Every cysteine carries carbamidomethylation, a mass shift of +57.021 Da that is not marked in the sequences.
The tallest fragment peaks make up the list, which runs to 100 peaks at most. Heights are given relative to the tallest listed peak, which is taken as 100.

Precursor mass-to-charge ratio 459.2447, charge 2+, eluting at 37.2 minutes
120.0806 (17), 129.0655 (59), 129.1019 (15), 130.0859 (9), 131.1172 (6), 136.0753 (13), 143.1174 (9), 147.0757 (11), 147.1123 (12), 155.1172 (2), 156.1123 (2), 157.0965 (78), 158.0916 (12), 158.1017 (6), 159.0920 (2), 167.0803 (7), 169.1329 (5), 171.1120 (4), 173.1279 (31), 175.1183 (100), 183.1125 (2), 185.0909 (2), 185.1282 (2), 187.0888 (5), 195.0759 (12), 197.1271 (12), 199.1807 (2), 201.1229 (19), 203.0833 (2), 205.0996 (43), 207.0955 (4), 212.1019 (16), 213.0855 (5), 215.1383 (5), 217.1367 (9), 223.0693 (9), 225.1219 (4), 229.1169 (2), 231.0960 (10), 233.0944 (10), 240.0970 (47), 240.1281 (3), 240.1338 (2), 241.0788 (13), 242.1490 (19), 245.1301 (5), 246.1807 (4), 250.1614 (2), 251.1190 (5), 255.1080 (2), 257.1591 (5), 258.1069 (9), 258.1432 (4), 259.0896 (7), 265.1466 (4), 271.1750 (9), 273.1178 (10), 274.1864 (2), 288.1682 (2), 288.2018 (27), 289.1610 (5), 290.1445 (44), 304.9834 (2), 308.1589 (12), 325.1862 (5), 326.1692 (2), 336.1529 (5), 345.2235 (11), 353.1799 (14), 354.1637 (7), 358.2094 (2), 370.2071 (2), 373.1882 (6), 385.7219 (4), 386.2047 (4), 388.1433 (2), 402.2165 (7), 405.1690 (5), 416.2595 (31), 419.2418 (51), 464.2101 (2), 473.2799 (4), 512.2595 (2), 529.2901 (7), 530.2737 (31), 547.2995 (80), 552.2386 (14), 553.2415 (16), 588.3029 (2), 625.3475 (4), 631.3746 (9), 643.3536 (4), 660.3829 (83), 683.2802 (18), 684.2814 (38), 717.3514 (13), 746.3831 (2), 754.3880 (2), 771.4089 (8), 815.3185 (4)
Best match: EQLQMLR
ID confidence: confident, 99%
Close rivals: none
Formula: C38H68N12O12S; Error: -5.7 ppm; Explained intensity: 39%; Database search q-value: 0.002; From protein: Rabenosyn-5 (Rbsn, Q80Y56); Residues: 519-525; Organism: Mus musculus; Residues whose order the peaks leave open: E1-Q2
Fragment annotation:
175.12,y1
660.38,y5
547.30,y4
419.24,y3
240.10,b2-H2O
530.27,y4-NH3
288.20,y2
353.18,b3-H2O
241.08,b2-NH3
158.09,y1-NH3
258.11,b2
271.18,y2-NH3
771.41,y6-NH3
529.29,y4-H2O
354.16,b3-NH3
402.22,y3-NH3
373.19,int LQM
643.35,y5-NH3
370.21,int QLQ

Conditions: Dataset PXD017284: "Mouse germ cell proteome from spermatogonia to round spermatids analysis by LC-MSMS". The sample comes from Mus musculus. Recorded for this sample: material: male germ cells; fraction: fraction 1. Proteolysis was carried out with trypsin. The instrument in this experiment was Q Exactive HF; ions were fragmented by HCD.